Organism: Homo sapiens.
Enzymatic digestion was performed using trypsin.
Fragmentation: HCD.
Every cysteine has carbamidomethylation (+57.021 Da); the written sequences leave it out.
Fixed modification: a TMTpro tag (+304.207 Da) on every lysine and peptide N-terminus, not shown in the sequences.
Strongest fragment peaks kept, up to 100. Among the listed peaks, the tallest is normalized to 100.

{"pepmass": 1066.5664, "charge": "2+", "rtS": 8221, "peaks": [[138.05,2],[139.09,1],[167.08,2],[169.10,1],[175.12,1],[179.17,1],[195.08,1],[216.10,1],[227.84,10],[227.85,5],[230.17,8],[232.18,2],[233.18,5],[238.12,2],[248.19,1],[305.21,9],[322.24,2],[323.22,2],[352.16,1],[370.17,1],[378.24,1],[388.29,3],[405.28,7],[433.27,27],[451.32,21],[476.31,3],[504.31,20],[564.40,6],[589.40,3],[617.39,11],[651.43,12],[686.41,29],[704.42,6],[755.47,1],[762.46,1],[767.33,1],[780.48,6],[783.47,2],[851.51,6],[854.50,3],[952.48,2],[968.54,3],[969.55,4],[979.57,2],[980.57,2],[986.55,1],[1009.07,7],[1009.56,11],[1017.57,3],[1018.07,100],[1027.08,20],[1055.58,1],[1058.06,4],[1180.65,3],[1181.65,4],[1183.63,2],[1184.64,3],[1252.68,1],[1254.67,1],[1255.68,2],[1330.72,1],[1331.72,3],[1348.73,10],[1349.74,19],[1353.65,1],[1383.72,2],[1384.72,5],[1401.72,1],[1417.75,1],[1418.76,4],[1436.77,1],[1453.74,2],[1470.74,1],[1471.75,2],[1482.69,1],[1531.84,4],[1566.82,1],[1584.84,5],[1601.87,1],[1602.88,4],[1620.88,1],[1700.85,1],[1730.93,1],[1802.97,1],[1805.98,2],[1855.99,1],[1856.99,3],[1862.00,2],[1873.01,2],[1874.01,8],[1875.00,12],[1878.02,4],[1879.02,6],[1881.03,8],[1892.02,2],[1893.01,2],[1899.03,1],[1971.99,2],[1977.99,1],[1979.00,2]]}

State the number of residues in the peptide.
14 residues in total.

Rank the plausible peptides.
QALS[+79.9663]PANSQAESIK, very strong, 99%

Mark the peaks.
[(305.21, "whole tag"), (370.17, "internal-PANS"), (405.28, "a1"), (433.27, "b1"), (451.32, "y1"), (476.31, "a2"), (504.31, "b2"), (564.40, "y2"), (589.40, "a3"), (617.39, "b3"), (651.43, "y3"), (686.41, "b4-H3PO4"), (762.46, "y4-H2O"), (780.48, "y4"), (783.47, "b5-H3PO4"), (851.51, "y5"), (854.50, "b6-H3PO4"), (952.48, "b6"), (968.54, "b7-H3PO4"), (979.57, "y6"), (980.57, "y6 isotope"), (1017.57, "precursor-H3PO4 2+"), (1055.58, "b8-H3PO4"), (1058.06, "precursor-NH3 2+"), (1180.65, "y8"), (1181.65, "y8 isotope"), (1183.63, "b9-H3PO4"), (1254.67, "b10-H3PO4"), (1330.72, "y10-H2O"), (1331.72, "y10-NH3"), (1348.73, "y10"), (1383.72, "b11-H3PO4"), (1417.75, "y11-H3PO4"), (1470.74, "b12-H3PO4"), (1601.87, "y13-H3PO4")]

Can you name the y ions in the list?
y1, y2, y3, y4, y5, y6, y8 and y10.